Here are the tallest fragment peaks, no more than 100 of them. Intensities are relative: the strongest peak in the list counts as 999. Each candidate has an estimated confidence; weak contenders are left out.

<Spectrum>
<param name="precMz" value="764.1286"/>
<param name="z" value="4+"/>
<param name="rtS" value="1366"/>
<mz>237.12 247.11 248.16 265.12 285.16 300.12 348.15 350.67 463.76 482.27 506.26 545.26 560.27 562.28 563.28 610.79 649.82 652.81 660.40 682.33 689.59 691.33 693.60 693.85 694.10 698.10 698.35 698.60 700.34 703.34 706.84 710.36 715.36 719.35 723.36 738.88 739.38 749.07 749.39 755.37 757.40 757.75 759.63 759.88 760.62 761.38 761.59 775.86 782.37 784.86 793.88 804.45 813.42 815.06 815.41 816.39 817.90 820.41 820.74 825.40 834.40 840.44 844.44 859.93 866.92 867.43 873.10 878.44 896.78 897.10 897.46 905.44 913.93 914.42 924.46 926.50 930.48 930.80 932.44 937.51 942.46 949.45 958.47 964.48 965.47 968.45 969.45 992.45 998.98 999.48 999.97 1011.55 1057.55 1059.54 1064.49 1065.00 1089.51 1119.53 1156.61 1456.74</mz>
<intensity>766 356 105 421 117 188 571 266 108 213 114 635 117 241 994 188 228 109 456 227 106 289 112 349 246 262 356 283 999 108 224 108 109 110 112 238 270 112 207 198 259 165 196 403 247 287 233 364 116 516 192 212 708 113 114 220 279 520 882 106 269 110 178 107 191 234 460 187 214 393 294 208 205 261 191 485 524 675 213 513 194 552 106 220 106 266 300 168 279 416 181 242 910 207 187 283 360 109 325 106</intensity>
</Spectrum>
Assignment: YTTAGTPHRNAQGEIDNAVMLLHGTGGSGK
Estimated probability: 0.99
Modified residues: none; Mass error: +2.2 ppm; Matched intensity: 54%; Backbone bonds with an ion: 16 of 29; Protein match: Homoserine O-acetyltransferase (CCNA_03309, A0A0H3CCS8); Species: Caulobacter vibrioides; Order taken from the database: G5-T6, P7-A11, G13-I15, D16-N17, T25-K30
Fragment assignments:
506.26 → y6
563.28 → y7
700.34 → y8
350.67 → y8²⁺
813.42 → y9
926.50 → y10
463.76 → y10²⁺
1057.55 → y11
1156.61 → y12
1456.74 → y15
878.44 → y18²⁺
942.46 → y19²⁺
820.41 → y24³⁺
873.10 → y26³⁺
896.78 → y27³⁺
930.48 → y28³⁺
698.10 → y28⁴⁺
723.36 → y29⁴⁺
265.12 → b2
649.82 → b12²⁺
913.93 → b17²⁺
949.45 → b18²⁺
998.98 → b19²⁺
1064.49 → b20²⁺
545.26 → y7-H2O
682.33 → y8-H2O
247.11 → b2-H2O
348.15 → b3-H2O
968.45 → b9-NH3
237.12 → a2
759.63 → precursor-H2O⁴⁺
759.88 → precursor-NH3⁴⁺
285.16 → internal-NAV
698.35 → y28⁴⁺ isotope
698.60 → y28⁴⁺ 2nd isotope
820.74 → y24³⁺ isotope
914.42 → b17²⁺ isotope
969.45 → b9-NH3 isotope
999.48 → b19²⁺ isotope
1065.00 → b20²⁺ isotope

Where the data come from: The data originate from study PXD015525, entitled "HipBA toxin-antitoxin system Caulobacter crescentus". The sample comes from Caulobacter vibrioides NA1000. Recorded for this sample: strain: NA1000; material: cells; genotype: wild type; time: exponential phase; medium: PYE; extract: SCX fraction, IMAC phosphopeptide enrichment. The digest was prepared with trypsin. The spectra come from Q Exactive, and fragmentation was by HCD.